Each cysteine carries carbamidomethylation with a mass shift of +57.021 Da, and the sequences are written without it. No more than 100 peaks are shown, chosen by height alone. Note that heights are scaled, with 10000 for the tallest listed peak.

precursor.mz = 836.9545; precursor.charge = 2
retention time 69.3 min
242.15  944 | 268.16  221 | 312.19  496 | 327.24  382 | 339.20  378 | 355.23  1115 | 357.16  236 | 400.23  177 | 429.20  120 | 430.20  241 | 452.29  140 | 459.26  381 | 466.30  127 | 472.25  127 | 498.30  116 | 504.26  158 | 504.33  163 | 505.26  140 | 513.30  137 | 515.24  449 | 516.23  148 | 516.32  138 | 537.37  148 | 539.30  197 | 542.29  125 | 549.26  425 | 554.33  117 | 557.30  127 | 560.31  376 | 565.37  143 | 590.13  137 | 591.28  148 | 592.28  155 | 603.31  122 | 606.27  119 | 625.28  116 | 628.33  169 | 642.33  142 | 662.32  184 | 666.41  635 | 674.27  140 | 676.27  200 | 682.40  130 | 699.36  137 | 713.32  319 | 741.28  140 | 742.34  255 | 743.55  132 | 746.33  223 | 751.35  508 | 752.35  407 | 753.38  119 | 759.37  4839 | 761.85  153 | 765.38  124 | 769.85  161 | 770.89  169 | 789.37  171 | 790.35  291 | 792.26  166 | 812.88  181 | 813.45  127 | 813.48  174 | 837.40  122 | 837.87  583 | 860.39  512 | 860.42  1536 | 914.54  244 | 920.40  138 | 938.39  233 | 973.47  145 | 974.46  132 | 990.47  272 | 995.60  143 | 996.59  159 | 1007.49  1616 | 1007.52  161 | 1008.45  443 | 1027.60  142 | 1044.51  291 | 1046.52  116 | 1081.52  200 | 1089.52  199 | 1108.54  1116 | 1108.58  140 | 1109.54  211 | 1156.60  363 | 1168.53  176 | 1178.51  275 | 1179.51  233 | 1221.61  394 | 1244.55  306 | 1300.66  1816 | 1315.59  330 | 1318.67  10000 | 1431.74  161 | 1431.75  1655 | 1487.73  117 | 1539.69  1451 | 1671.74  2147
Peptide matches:
  AVALPLTFTPASQNSR [99%]
Elemental formula: C74H121N21O23; Error: +0.0 ppm; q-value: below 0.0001; Measured neutral mass: 1671.894 Da; Order taken from the database: A1-A3, Q13-R16
Marked peaks: 242.15 [b3], 312.19 [int PLT], 327.24 [a4], 355.23 [b4], 452.29 [b5], 459.26 [int PLTF], 504.26 [y4], 537.37 [a6], 560.31 [int PLTFT], 565.37 [b6], 591.28 [y5], 662.32 [y6], 666.41 [b7], 742.34 [y7-NH3], 759.37 [y7], 813.48 [b8], 860.42 [y8], 914.54 [b9], 990.47 [y9-NH3], 1007.49 [y9], 1108.54 [y10], 1109.54 [y10 13C], 1221.61 [y11], 1300.66 [y12-H2O], 1318.67 [y12], 1431.75 [y13]
Further peaks fit a co-eluting peptide: MPQASFQEMAGMVDK (2+, m/z 835.37): 357.16 [b3], 751.35 [y7], 790.35 [b7], 1008.45 [y9]

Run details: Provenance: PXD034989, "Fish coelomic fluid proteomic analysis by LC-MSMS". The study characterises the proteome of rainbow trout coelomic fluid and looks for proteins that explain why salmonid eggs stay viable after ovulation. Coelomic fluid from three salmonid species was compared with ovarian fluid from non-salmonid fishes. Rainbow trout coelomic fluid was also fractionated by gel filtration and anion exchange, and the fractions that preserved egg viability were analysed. Whole fluids stacked on NuPAGE gel and in-gel trypsin digested; HPLC fractions digested in solution. nanoLC on Aurora C18 column with 120 min (fluids) or 40 min (fractions) gradient, timsTOF Pro PASEF DDA. Cleaved with trypsin. Analysis was carried out on timsTOF Pro.